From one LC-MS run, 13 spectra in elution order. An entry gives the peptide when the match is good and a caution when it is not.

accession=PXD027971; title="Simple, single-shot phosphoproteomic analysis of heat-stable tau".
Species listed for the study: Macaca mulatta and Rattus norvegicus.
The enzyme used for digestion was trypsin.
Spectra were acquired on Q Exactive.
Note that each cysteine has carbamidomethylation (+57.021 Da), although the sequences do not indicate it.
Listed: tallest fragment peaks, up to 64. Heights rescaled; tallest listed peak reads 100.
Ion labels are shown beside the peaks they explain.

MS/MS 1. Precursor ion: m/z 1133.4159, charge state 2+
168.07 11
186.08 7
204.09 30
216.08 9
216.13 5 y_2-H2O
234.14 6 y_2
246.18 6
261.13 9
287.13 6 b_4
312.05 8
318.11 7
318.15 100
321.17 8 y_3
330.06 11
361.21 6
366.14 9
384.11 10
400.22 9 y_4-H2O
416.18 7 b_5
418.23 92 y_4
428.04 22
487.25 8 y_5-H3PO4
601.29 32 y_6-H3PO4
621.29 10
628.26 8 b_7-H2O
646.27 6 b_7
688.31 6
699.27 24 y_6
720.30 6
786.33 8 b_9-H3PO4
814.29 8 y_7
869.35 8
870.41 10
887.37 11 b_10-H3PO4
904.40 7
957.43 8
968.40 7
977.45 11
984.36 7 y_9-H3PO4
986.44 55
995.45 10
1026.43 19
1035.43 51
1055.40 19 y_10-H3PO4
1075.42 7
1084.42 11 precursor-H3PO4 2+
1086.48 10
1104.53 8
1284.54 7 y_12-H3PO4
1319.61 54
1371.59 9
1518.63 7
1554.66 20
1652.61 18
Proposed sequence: AGSAETES(+79.97)ATKAS(+79.97)TDNS(+79.97)PSSK, 70%; else AGSAETES(+79.97)ATKAST(+79.97)DNS(+79.97)PSSK, 10%; else AGSAET(+79.97)ESATKAS(+79.97)TDNS(+79.97)PSSK, 5%; else AGSAETESAT(+79.97)KAS(+79.97)TDNS(+79.97)PSSK, 5%
Positional isomers that this scan does not fully resolve.
Neutral mass: 2264.817 Da

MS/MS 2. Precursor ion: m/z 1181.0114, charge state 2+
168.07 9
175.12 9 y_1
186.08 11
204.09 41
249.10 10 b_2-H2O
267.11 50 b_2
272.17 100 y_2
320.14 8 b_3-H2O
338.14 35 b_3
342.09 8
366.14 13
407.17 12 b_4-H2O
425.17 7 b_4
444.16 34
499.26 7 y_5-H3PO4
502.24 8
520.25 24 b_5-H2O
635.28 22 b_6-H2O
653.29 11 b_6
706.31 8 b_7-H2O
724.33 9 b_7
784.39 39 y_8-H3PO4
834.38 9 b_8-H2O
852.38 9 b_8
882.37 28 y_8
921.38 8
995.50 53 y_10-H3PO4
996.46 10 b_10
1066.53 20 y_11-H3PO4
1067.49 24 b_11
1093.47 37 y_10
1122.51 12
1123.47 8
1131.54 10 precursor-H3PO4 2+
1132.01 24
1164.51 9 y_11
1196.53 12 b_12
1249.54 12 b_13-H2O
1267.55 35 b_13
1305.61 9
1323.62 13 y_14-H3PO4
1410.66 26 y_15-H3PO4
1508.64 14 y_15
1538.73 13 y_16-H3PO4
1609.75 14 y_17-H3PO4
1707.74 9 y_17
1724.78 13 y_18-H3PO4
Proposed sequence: EHASIDAQSGAEAPNPSTSAS(+79.97)PR with an M+1 precursor, 90%; else EHASIDAQSGAEAPNPSTS(+79.97)ASPR with an M+1 precursor, 5%
Positional isomers that this scan does not fully resolve.
Chemical formula: C92H147N30O41P; Neutral mass: 2360.008 Da (M+1 peak)

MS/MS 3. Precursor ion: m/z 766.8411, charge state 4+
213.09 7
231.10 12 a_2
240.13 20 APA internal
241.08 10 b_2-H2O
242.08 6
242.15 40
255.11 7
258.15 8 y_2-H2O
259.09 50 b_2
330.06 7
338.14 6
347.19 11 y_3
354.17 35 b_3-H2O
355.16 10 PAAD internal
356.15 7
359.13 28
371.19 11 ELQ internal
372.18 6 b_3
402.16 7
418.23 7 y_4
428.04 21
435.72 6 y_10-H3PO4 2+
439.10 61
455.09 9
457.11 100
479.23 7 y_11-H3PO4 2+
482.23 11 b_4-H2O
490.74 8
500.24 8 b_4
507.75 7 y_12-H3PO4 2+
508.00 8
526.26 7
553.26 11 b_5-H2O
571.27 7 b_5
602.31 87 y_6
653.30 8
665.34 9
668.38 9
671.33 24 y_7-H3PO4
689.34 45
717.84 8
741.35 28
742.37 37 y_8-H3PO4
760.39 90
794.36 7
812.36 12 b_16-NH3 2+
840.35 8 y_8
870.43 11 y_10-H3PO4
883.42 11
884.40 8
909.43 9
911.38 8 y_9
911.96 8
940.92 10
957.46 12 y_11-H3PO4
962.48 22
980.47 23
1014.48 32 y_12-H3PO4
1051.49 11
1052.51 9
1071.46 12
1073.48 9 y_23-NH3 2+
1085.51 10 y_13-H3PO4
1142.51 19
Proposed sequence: EELQANGSAPAADKEEPAAAGSGAAS(+79.97)PSAAEK with an M+2 precursor, 55%; else EELQANGSAPAADKEEPAAAGS(+79.97)GAASPSAAEK with an M+2 precursor, 30%; else EELQAN(+0.98)GS(+79.97)APAADKEEPAAAGSGAASPSAAEK with an M+1 precursor, 5%
Protein's organism: Macaca mulatta; Neutral mass: 3063.335 Da (M+2 peak)

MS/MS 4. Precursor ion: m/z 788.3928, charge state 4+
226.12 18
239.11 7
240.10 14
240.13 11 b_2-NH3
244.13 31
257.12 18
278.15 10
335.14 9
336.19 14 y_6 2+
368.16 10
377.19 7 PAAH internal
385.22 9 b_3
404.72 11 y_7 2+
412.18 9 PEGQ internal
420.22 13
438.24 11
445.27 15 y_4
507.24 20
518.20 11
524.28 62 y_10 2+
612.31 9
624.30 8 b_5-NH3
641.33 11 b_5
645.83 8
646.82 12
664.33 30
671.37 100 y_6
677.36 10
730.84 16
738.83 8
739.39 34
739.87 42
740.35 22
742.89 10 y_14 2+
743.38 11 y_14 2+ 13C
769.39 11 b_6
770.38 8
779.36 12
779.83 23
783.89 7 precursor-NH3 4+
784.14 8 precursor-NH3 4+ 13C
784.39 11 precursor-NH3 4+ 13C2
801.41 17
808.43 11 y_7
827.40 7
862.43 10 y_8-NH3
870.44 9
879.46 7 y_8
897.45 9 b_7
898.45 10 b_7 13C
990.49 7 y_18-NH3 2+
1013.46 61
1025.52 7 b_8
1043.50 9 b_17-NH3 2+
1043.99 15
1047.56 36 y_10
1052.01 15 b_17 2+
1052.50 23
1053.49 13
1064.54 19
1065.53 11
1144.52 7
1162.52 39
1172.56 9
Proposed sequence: KQQQQQQQQQQQQGHKDPAAHPEGQLK with an M+1 precursor, 55%; else KQQQQQQQQQQ(+0.98)QQGHKDPAAHPEGQLK, 5%; else KQQQQQQQQQ(+0.98)QQQGHKDPAAHPEGQLK, 5%; else KQQQQQQQQQQQ(+0.98)QGHKDPAAHPEGQLK, 5%
Neutral mass: 3149.542 Da (M+1 peak)

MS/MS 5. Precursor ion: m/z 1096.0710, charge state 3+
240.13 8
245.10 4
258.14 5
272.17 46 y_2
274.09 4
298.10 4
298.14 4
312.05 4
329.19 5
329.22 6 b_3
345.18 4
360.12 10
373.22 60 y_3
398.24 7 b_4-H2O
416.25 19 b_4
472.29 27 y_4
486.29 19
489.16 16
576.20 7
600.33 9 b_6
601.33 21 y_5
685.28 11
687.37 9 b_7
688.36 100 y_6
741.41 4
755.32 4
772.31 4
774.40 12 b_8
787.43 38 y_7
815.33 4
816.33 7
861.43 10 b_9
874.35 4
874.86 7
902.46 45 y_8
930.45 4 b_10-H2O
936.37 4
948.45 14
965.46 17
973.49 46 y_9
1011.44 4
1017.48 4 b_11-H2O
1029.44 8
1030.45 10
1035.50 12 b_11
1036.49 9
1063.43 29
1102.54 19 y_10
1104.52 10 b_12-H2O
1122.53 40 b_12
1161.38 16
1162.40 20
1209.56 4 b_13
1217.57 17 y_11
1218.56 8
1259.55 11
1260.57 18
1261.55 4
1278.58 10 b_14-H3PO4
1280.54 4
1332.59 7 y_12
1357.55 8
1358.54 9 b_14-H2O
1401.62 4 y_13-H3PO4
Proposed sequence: KVTSPSSSSSSSSS(+79.97)DS(+79.97)ES(+79.97)DDEADVSEVTPR, 75%; else KVTSPSSSSSSSS(+79.97)SDS(+79.97)ES(+79.97)DDEADVSEVTPR, 5%; else KVTSPSSSSSSS(+79.97)SSDS(+79.97)ES(+79.97)DDEADVSEVTPR, 5%
Positional isomers that this scan does not fully resolve.
Neutral mass: 3285.191 Da

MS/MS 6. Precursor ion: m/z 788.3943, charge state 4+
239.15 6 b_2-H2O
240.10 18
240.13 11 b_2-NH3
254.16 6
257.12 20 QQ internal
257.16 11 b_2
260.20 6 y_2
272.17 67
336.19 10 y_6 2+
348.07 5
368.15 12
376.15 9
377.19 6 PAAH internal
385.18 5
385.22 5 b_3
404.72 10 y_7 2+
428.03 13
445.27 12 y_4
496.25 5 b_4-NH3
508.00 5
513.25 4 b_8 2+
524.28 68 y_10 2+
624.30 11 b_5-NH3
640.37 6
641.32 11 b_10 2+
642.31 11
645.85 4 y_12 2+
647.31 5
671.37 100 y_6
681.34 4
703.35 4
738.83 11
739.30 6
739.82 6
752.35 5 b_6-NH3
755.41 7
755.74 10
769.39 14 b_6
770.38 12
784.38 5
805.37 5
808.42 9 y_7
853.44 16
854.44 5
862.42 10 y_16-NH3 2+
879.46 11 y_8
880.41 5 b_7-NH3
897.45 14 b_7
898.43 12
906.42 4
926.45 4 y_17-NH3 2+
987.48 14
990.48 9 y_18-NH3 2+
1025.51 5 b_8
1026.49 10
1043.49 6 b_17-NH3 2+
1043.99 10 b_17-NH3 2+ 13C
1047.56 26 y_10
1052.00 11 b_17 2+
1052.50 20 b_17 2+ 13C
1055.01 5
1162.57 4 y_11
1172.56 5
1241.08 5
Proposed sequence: KQQQQQQQQQQQQGHKDPAAHPEGQLK with an M+1 precursor, 75%
Neutral mass: 3149.548 Da (M+1 peak)

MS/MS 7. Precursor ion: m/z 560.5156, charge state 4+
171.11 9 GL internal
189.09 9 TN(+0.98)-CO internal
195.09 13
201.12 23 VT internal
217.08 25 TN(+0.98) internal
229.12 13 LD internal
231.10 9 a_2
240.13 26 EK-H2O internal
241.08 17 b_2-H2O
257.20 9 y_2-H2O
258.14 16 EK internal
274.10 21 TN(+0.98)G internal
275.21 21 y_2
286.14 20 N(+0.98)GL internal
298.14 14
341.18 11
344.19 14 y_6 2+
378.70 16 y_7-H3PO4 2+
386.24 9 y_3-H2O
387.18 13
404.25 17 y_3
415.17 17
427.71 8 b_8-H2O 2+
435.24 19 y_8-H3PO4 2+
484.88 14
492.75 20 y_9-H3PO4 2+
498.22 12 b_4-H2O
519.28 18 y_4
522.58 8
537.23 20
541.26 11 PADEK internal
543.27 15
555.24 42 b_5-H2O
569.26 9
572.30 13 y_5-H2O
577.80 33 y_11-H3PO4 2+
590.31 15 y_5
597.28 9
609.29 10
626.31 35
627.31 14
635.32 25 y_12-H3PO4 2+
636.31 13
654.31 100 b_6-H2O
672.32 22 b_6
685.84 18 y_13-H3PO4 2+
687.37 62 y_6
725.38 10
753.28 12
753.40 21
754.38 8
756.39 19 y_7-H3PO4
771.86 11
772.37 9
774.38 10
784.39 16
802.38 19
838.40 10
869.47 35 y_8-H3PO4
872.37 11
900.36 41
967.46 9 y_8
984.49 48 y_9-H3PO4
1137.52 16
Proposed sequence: EEEKGVVTN(+0.98)GLDLS(+79.97)PADEKK, 90%
Chemical formula: C91H152N23O40P; Neutral mass: 2238.033 Da

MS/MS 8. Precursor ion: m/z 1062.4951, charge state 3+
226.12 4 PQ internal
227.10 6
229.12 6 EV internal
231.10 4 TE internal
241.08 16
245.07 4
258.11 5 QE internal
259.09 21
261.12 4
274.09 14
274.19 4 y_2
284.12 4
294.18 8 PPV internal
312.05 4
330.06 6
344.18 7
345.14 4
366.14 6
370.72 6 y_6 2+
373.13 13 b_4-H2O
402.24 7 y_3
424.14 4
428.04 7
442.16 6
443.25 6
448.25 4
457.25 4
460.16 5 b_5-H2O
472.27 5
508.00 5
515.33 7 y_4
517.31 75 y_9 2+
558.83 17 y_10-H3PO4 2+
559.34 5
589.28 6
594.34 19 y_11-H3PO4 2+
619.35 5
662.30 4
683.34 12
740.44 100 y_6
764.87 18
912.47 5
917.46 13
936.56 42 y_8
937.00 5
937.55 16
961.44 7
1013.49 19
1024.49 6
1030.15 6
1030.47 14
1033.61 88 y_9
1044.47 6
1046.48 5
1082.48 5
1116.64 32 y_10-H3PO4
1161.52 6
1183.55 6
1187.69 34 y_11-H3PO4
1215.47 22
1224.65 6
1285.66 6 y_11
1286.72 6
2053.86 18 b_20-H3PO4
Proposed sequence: DSSTSYTETKDPSSGQEVAT(+79.97)PPVPQLQVR with an M+1 precursor, 85%
Chemical formula: C131H211N36O54P; Protein's organism: Macaca mulatta; Neutral mass: 3184.463 Da (M+1 peak)

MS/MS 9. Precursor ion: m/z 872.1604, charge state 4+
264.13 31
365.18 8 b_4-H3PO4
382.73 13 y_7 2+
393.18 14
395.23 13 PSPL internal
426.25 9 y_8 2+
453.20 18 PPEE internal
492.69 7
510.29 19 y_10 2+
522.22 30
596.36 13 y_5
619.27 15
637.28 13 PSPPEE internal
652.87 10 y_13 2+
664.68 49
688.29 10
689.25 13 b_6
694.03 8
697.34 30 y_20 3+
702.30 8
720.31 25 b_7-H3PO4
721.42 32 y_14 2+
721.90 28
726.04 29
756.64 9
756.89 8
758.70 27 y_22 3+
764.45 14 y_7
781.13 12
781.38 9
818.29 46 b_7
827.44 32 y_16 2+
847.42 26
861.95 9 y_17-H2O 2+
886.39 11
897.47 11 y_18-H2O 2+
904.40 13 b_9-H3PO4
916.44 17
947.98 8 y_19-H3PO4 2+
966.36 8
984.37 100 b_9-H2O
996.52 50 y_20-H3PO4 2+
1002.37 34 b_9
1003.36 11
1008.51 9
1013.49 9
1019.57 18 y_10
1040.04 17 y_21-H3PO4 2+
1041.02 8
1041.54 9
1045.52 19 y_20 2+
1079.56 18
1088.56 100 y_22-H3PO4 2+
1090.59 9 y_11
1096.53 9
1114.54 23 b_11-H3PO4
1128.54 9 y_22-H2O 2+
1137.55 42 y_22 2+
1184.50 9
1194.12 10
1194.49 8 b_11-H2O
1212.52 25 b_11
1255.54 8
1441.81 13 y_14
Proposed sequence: T(+79.97)PSPPEEPSPLPSPT(+79.97)ASPN(+0.98)HTLAPASPAPARPR, 90%
Chemical formula: C146H231N41O54P2; Neutral mass: 3484.612 Da

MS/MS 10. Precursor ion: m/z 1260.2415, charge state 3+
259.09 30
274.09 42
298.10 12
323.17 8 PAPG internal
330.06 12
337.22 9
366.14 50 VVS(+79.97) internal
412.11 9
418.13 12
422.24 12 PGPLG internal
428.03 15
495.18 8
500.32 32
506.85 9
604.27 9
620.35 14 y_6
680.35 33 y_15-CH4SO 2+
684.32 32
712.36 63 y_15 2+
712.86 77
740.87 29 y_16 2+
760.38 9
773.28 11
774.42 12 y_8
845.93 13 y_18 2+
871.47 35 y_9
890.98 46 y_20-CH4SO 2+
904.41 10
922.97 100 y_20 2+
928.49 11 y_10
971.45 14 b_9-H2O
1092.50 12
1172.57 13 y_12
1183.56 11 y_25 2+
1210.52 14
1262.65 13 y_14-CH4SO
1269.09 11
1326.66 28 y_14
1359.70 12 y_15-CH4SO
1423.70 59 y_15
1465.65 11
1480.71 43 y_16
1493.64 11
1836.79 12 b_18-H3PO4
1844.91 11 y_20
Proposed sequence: EKVVS(+79.97)PPATPDN(+0.98)PADS(+79.97)PAPGPLGPPGPM(+15.99)GPPGPPGPPR, 50%; else EKVVS(+79.97)PPAT(+79.97)PDNPADSPAPGPLGPPGPM(+15.99)GPPGPPGPPR with an M+1 precursor, 25%; else EKVVS(+79.97)PPATPDNPADS(+79.97)PAPGPLGPPGPM(+15.99)GPPGPPGPPR with an M+1 precursor, 10%
Neutral mass: 3777.703 Da

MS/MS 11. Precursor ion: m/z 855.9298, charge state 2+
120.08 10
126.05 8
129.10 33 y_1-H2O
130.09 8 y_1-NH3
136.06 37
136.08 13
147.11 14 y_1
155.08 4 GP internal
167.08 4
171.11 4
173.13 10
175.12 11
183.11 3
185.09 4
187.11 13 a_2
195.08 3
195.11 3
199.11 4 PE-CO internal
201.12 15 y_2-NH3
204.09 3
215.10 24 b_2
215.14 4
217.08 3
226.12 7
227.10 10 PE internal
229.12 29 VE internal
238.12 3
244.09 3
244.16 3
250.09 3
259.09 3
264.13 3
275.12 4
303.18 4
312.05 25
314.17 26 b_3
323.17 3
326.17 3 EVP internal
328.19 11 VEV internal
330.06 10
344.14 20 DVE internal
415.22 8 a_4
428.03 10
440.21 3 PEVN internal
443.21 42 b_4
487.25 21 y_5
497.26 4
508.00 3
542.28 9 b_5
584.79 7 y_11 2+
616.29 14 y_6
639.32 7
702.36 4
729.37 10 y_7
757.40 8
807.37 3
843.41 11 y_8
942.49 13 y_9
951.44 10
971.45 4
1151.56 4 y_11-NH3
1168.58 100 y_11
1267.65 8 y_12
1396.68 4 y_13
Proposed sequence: VDVEVPEVNIEGPDAK with an M+1 precursor, 99%
Chemical formula: C74H120N18O28; Protein's organism: Macaca mulatta; Neutral mass: 1709.845 Da (M+1 peak)

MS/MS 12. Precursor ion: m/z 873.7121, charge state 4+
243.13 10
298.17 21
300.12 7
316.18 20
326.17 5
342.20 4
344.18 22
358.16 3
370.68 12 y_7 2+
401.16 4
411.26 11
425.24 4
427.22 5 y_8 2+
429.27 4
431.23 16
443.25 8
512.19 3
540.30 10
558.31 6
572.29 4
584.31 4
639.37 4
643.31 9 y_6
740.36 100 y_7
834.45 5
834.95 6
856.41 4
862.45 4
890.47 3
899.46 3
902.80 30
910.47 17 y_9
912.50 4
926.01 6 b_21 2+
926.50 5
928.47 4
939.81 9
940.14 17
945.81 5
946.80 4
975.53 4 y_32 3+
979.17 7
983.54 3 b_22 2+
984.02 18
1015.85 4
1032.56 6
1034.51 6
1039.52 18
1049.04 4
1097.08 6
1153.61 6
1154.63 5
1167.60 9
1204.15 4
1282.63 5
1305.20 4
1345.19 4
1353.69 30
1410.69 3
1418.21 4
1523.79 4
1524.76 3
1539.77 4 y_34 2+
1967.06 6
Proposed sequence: VISLPGSPGPPGAPGQPGVKGDPGPLGPPGIPGPCGPR with an M+1 precursor, 50%; else VISLPGSPGPPGAPGQ(+0.98)PGVKGDPGPLGPPGIPGPCGPR, 10%
The extra dalton could be deamidation or an isotope peak.
Neutral mass: 3490.819 Da (M+1 peak)

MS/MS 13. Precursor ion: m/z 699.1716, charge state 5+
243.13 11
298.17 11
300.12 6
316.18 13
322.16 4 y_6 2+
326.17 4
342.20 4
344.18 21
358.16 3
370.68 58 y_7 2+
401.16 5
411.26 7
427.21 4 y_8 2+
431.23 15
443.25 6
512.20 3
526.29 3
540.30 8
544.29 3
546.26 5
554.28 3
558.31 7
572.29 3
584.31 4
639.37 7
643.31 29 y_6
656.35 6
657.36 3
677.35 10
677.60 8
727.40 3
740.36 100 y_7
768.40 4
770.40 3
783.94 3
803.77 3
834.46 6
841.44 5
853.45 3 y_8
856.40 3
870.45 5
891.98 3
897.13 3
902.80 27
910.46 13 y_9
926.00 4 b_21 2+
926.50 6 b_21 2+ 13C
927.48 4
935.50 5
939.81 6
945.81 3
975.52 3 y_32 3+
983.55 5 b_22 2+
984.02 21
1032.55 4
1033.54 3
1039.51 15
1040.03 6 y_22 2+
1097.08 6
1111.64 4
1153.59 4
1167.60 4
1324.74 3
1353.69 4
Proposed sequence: VISLPGSPGPPGAPGQPGVKGDPGPLGPPGIPGPCGPR with an M+1 precursor, 50%; else VISLPGSPGPPGAPGQ(+0.98)PGVKGDPGPLGPPGIPGPCGPR, 5%
The extra dalton could be deamidation or an isotope peak.
Neutral mass: 3490.822 Da (M+1 peak)